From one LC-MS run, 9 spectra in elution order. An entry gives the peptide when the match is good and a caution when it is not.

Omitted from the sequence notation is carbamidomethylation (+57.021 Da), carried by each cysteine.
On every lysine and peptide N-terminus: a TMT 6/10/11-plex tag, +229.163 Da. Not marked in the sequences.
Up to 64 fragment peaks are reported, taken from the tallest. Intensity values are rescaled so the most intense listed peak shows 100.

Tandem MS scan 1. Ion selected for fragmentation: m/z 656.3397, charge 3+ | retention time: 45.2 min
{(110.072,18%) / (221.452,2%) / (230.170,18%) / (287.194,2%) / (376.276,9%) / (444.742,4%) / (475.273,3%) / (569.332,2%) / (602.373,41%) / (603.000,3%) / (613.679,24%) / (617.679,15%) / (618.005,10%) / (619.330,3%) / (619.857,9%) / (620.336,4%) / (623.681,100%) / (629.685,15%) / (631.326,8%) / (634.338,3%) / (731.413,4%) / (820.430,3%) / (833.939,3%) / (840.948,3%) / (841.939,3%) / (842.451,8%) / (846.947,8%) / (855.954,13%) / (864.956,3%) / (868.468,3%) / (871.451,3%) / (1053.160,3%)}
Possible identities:
1. GSTSS(+79.97)TRLHEPEK (0.60)
2. GSTS(+79.97)STRLHEPEK (0.30)
Positional isomers that this scan does not fully resolve.
Fragment ions (best match):
  110.072 Imm-H
  230.170 whole tag
  287.194 b1
  376.276 y1
  444.742 b7-H3PO4²⁺
  475.273 b3
  569.332 y7²⁺
  602.373 y3
  619.857 y8²⁺
  623.681 precursor-H3PO4³⁺
  631.326 b5-H3PO4
  634.338 b10-H3PO4²⁺
  731.413 y4
  868.468 y5

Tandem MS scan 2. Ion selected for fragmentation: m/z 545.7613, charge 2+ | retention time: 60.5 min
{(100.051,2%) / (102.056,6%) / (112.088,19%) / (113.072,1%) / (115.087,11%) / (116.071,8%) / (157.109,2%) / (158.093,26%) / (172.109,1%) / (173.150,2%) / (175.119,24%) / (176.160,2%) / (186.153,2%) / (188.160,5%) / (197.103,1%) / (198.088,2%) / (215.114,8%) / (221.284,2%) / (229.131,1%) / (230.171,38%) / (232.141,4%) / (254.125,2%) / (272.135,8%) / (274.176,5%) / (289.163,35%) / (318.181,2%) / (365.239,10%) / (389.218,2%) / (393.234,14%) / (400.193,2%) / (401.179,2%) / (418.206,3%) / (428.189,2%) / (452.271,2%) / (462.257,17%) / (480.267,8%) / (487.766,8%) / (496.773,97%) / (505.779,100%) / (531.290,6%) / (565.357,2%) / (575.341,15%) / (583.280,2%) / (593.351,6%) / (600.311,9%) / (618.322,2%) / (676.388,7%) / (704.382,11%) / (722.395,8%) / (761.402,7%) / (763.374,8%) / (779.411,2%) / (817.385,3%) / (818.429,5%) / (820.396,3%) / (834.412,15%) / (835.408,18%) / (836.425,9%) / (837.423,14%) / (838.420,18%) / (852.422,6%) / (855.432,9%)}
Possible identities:
1. YS(+79.97)LEGGR (0.99)
Fragment ions:
  102.056 Imm-E
  112.088 Imm-R-NH3
  157.109 y1-H2O
  158.093 y1-NH3
  175.119 y1
  215.114 y2-NH3
  230.171 whole tag
  232.141 y2
  272.135 y3-NH3
  289.163 y3
  365.239 a1
  393.234 b1
  400.193 y4-H2O
  401.179 y4-NH3
  418.206 y4
  462.257 b2-H3PO4
  496.773 precursor-H3PO4²⁺
  531.290 y5
  575.341 b3-H3PO4
  600.311 y6-H3PO4
  704.382 b4-H3PO4
  761.402 b5-H3PO4
  818.429 b6-H3PO4

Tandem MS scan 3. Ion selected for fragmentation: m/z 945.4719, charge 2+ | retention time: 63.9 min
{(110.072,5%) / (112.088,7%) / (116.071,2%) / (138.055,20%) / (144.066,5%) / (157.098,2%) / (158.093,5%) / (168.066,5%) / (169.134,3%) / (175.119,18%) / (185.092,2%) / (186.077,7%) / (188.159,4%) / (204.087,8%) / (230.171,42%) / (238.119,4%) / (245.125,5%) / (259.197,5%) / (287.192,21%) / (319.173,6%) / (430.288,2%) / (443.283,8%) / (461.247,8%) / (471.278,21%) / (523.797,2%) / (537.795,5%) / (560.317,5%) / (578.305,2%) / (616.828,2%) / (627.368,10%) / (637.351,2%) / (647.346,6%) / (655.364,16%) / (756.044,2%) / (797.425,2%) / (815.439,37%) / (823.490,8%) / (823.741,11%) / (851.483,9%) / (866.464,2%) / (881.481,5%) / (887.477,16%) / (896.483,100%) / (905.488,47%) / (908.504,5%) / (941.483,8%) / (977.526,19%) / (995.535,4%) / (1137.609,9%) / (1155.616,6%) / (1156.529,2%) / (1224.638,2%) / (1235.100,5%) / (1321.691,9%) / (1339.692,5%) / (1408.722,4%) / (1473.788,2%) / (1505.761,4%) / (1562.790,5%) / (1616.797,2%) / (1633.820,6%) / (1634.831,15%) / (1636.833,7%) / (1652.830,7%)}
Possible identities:
1. GPSPSPVGS(+79.97)PASVAQSR (0.99)
Fragment ions:
  112.088 Imm-R-NH3
  157.098 internal VG
  158.093 y1-NH3
  175.119 y1
  185.092 internal PS
  230.171 whole tag
  245.125 y2-NH3
  259.197 a1
  287.192 b1
  443.283 a3
  461.247 y4
  471.278 b3
  560.317 y5
  627.368 a5
  637.351 b5-H2O
  647.346 y6
  655.364 b5
  797.425 y8-H2O
  815.439 y8
  823.490 a7
  851.483 b7
  896.483 precursor-H3PO4²⁺
  908.504 b8
  941.483 y10-H3PO4
  977.526 b9-H3PO4
  1137.609 y12-H3PO4
  1224.638 y13-H3PO4
  1321.691 y14-H3PO4
  1408.722 y15-H3PO4
  1505.761 y16-H3PO4

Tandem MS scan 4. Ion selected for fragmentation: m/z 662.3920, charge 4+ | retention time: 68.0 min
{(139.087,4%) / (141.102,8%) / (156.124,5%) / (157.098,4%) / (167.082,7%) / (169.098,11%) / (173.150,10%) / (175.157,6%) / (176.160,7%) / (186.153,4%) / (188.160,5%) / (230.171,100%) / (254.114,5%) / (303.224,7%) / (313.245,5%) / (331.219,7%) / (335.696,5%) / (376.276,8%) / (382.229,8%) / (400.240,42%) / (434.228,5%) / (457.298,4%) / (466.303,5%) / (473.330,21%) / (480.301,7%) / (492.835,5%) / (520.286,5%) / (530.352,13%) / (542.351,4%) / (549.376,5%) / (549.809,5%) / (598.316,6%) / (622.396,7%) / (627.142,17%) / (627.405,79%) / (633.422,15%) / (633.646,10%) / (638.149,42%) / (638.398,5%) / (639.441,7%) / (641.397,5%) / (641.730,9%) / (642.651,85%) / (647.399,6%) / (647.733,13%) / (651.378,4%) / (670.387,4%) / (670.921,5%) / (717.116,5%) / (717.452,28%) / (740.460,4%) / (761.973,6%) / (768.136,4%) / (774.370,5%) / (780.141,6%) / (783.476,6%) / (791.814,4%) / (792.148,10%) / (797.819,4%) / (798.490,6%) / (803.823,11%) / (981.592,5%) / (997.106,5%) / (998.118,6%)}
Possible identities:
1. TS(+79.97)PSKPSSAPALKPGPK (0.80)
2. TSPSKPS(+79.97)SAPALKPGPK (0.05)
3. TSPSKPSS(+79.97)APALKPGPK (0.05)
Positional isomers that this scan does not fully resolve.
Fragment ions (best match):
  230.171 whole tag
  303.224 a1
  331.219 b1
  376.276 y1
  400.240 b2-H3PO4
  473.330 y2
  492.835 y5²⁺
  520.286 b5²⁺
  530.352 y3
  542.351 internal PSK
  549.376 y6²⁺
  627.405 y4
  633.422 y8²⁺
  639.441 internal PALK
  717.116 y15³⁺

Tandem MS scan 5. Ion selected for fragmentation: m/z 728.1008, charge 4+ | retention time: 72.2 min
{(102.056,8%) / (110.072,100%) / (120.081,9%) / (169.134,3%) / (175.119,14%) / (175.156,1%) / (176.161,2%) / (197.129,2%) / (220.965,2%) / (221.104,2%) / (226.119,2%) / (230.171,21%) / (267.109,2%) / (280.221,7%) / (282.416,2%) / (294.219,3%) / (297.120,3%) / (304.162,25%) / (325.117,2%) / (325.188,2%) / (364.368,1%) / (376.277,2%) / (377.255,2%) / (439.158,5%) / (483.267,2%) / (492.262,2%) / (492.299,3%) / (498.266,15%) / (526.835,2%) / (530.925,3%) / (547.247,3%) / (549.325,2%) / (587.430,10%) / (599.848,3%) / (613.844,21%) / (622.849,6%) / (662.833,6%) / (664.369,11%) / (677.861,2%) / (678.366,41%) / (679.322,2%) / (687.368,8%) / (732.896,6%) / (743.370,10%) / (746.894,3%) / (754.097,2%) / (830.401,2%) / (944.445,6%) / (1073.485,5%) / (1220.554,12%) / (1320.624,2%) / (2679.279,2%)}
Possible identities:
1. KPS(+79.97)TEGGEEHVFENSPVQDER (0.95)
2. KPST(+79.97)EGGEEHVFENSPVQDER (0.05)
Positional isomers that this scan does not fully resolve.
Fragment ions (best match):
  102.056 Imm-E
  110.072 Imm-H
  120.081 Imm-F
  169.134 internal PV-CO
  175.119 y1
  197.129 internal PV
  230.171 whole tag
  267.109 internal EH
  294.219 b1²⁺
  304.162 y2
  325.188 internal PVQ
  377.255 b3-H3PO4²⁺
  492.299 b5-H3PO4²⁺
  530.925 b10³⁺
  547.247 y4
  549.325 b7-H3PO4²⁺
  587.430 b1
  613.844 b8-H3PO4²⁺
  662.833 b8²⁺
  678.366 b9-H3PO4²⁺
  743.370 y6
  746.894 b10-H3PO4²⁺
  830.401 y7
  944.445 y8
  1073.485 y9
  1220.554 y10

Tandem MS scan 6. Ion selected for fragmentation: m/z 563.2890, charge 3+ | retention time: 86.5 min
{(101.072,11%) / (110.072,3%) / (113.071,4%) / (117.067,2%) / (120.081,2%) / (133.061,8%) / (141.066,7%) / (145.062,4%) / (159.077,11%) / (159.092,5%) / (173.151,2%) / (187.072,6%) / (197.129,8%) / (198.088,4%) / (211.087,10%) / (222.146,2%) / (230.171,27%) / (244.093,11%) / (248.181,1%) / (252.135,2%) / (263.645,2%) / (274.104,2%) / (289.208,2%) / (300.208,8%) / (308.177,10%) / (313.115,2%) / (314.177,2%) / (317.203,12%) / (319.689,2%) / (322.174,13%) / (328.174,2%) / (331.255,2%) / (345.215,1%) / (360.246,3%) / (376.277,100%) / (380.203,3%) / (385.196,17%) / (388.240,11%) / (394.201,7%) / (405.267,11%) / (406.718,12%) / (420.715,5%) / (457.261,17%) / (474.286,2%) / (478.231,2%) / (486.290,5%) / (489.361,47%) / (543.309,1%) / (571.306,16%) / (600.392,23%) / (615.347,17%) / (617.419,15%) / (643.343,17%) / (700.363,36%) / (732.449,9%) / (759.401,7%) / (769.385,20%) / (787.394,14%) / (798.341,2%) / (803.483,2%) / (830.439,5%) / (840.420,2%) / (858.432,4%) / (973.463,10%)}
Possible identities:
1. SAS(+79.97)WGSADQLK (0.99)
Fragment ions:
  101.072 Imm-Q
  117.067 internal GS-CO
  141.066 internal SA-H2O
  145.062 internal GS
  159.077 internal SA
  159.092 Imm-W
  187.072 internal AD
  230.171 whole tag
  244.093 internal DQ
  274.104 internal SAD
  289.208 a1
  317.203 b1
  360.246 a2
  376.277 y1
  388.240 b2
  457.261 b3-H3PO4
  489.361 y2
  600.392 y3-NH3
  617.419 y3
  643.343 b4-H3PO4
  700.363 b5-H3PO4
  732.449 y4
  787.394 b6-H3PO4
  798.341 b5
  803.483 y5
  858.432 b7-H3PO4
  973.463 b8-H3PO4

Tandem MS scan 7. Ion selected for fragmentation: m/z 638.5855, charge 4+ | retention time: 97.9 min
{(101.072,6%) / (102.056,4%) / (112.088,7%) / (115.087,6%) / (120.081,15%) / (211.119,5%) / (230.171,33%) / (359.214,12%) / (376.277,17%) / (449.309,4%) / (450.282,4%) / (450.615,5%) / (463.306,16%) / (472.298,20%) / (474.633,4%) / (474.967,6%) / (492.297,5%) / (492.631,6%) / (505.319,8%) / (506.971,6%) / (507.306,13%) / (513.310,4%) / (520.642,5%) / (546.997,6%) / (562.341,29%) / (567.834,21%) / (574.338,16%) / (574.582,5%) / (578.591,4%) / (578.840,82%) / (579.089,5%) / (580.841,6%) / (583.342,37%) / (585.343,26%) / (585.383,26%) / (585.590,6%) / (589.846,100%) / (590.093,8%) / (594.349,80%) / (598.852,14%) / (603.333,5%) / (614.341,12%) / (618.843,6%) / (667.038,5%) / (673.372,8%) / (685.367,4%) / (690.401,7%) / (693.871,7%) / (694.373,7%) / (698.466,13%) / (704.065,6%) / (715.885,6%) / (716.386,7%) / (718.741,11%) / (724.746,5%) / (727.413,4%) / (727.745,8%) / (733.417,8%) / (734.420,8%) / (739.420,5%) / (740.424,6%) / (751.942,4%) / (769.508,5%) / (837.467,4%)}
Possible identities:
1. ELLLARPTS(+79.97)RTS(+79.97)FQGEK (0.25)
2. ELLLARPT(+79.97)S(+79.97)RTSFQGEK (0.20)
3. ELLLARPT(+79.97)SRTS(+79.97)FQGEK (0.15)
4. ELLLARPTSRT(+79.97)S(+79.97)FQGEK (0.15)
Positional isomers that this scan does not fully resolve.
Fragment ions (best match):
  101.072 Imm-Q
  102.056 Imm-E
  112.088 Imm-R-NH3
  120.081 Imm-F
  230.171 whole tag
  359.214 b1
  376.277 y1
  463.306 b6²⁺
  472.298 b2
  505.319 y2
  562.341 y3
  585.383 b3
  673.372 y4-NH3
  690.401 y4
  698.466 b4
  769.508 b5
  837.467 y5

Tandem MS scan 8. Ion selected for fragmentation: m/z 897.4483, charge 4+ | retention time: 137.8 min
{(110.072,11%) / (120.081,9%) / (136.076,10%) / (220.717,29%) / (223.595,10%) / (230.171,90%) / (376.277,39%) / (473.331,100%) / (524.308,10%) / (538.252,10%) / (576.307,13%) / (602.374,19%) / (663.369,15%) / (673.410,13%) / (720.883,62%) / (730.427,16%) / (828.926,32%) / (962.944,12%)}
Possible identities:
1. KNFTFNDDFS(+79.97)PSSTSSADLSGLGAEPK (0.70)
2. KNFTFNDDFSPSSTSSADLS(+79.97)GLGAEPK (0.05)
Positional isomers that this scan does not fully resolve.
Fragment ions (best match):
  120.081 Imm-F
  230.171 whole tag
  376.277 y1
  473.331 y2
  602.374 y3
  663.369 b7²⁺
  673.410 y4
  720.883 b8²⁺
  730.427 y5
  828.926 b10-H3PO4²⁺

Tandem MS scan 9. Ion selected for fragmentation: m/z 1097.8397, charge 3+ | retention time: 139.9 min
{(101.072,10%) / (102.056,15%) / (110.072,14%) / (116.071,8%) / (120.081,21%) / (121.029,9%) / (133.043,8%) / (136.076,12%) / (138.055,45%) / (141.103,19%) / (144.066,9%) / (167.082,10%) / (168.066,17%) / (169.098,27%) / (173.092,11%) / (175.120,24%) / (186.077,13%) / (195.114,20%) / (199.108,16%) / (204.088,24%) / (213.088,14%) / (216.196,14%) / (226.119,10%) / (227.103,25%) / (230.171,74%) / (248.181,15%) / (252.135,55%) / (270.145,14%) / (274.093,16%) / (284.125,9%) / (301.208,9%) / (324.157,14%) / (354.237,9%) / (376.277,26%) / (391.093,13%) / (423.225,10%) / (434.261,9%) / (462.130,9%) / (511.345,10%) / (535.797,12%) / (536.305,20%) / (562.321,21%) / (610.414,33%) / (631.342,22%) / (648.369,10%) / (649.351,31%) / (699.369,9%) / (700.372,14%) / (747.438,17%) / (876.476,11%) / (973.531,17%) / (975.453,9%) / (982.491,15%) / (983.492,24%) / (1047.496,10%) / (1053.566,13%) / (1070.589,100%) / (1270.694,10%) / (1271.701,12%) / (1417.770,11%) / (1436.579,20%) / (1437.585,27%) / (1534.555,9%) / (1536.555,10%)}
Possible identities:
1. FGQSPS(+79.97)CACDDPATAFSLPPEVATSTLR (0.70)
2. FGQS(+79.97)PSCACDDPATAFSLPPEVATSTLR (0.20)
Positional isomers that this scan does not fully resolve.
Fragment ions (best match):
  101.072 Imm-Q
  102.056 Imm-E
  120.081 Imm-F
  133.043 Imm-C(cam)
  175.120 y1
  230.171 whole tag
  252.135 internal PAT-H2O
  270.145 internal PAT
  284.125 internal DPA
  324.157 internal PPE
  391.093 internal CDD
  423.225 internal PPEV
  434.261 b2
  462.130 internal ACDD
  535.797 y10²⁺
  562.321 b3
  631.342 b4-H2O
  648.369 y6
  649.351 b4
  747.438 y7
  876.476 y8
  973.531 y9
  975.453 b7-H3PO4
  1053.566 y10-NH3
  1070.589 y10
  1270.694 y12
  1271.701 y12 iso1
  1417.770 y13
  1436.579 b11-H3PO4
  1437.585 b11-H3PO4 iso1
  1534.555 b11

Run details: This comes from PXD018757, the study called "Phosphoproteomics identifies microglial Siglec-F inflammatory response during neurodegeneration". In terms of species, the sample is from Mus musculus. Sample details: method: TMT labelled, phosphopeptide enrichment, LC-MS/MS. Digestion: trypsin. The method of fragmentation was HCD.